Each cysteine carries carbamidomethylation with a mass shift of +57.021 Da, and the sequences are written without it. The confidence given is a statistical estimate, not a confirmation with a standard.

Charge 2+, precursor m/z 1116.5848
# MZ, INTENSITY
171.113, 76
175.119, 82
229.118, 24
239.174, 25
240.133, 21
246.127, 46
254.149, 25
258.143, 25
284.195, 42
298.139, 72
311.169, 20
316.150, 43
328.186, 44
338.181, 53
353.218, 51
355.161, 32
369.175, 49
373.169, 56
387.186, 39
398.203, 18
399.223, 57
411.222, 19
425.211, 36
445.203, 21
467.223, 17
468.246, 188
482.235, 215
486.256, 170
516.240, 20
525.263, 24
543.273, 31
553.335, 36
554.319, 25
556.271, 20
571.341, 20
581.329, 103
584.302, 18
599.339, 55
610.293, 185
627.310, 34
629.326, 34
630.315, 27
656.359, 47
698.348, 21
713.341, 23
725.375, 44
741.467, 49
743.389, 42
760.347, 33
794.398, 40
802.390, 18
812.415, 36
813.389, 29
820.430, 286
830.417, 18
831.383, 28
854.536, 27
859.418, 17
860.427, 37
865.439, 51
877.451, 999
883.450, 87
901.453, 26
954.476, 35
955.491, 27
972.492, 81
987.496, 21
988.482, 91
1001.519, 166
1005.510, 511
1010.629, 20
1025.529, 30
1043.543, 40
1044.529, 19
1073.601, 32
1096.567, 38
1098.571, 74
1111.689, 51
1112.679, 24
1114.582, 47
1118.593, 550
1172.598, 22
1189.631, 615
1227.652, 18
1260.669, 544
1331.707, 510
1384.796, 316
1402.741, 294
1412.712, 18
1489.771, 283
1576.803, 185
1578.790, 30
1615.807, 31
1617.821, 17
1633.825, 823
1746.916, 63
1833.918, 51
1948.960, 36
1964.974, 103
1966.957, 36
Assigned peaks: {"171.113": "b2", "175.119": "y1", "229.118": "ID internal", "240.133": "SIG-H2O internal", "258.143": "SIG internal", "284.195": "b3", "298.139": "IDS-H2O internal", "316.150": "IDS internal", "328.186": "VID internal", "338.181": "y2", "373.169": "DSIG internal", "399.223": "b4", "425.211": "y3", "468.246": "b5-H2O", "482.235": "y4", "486.256": "b5", "571.341": "a6", "581.329": "b6-H2O", "599.339": "b6", "610.293": "y5", "656.359": "b7", "725.375": "b8-H2O", "743.389": "b8", "812.415": "b9-H2O", "820.430": "y7", "830.417": "b9", "860.427": "y8-NH3", "865.439": "y18-NH3(2+)", "877.451": "y8", "883.450": "b10-H2O", "901.453": "b10", "954.476": "b11-H2O", "972.492": "b11", "987.496": "y9-H2O", "988.482": "y9-NH3", "1005.510": "y9", "1025.529": "b12-H2O", "1043.543": "b12", "1096.567": "b13-H2O", "1114.582": "b13", "1118.593": "y10", "1172.598": "y11-NH3", "1189.631": "y11", "1227.652": "b14", "1260.669": "y12", "1331.707": "y13", "1402.741": "y14", "1489.771": "y15", "1576.803": "y16", "1615.807": "y17-H2O", "1633.825": "y17", "1746.916": "y18", "1948.960": "y20"}
ID: AVIDSIGSSAAAALQGPIQGSYR
Reliability: 99%
Mods: none; Chemical formula: C96H158N28O33; Explained intensity: 81%; Cleavages seen: 20 of 22; Protein's organism: Nematostella vectensis; Cleavage: one end was not made by the enzyme; Order not shown by the fragments: A1-V2, P17-I18

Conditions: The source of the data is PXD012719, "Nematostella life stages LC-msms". The sample analysed here came from Nematostella vectensis. Protein digestion was performed with trypsin. MS instrument: Q Exactive. The software merged each recognised isotope cluster into one peak at charge 1.